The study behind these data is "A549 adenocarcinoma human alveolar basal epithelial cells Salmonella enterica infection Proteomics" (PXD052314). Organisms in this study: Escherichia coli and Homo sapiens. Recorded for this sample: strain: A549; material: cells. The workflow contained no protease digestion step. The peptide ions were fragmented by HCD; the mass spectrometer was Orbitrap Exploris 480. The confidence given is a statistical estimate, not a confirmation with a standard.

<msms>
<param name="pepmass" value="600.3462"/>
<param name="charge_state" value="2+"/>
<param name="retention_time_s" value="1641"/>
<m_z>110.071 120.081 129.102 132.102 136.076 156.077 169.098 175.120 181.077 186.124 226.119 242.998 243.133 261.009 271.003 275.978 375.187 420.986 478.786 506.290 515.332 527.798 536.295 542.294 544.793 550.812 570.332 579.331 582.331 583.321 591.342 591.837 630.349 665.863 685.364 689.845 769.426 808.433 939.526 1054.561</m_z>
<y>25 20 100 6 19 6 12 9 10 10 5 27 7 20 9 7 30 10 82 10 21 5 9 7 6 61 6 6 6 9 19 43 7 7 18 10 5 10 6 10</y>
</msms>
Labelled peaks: 515.332 = y5, 630.349 = y6, 478.786 = y9 2+, 536.295 = y10 2+, 570.332 = b5, 685.364 = b6, 506.290 = b9 2+, 769.426 = y7-NH3, 939.526 = y9-NH3, 1054.561 = y10-NH3, 226.119 = b2-H2O, 591.342 = precursor-H2O 2+, 591.837 = precursor-NH3 2+
Assignment: KDAVRDGLRAV
How sure: 0.99
Calculated monoisotopic mass: 1198.6782 Da
Matched intensity: 35%
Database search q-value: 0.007
Source protein: T-complex protein 1 subunit zeta (CCT6A, P40227)
Residues: 388-398
Order not fixed by the main ion series: A3-R5, G7-R9, A10-V11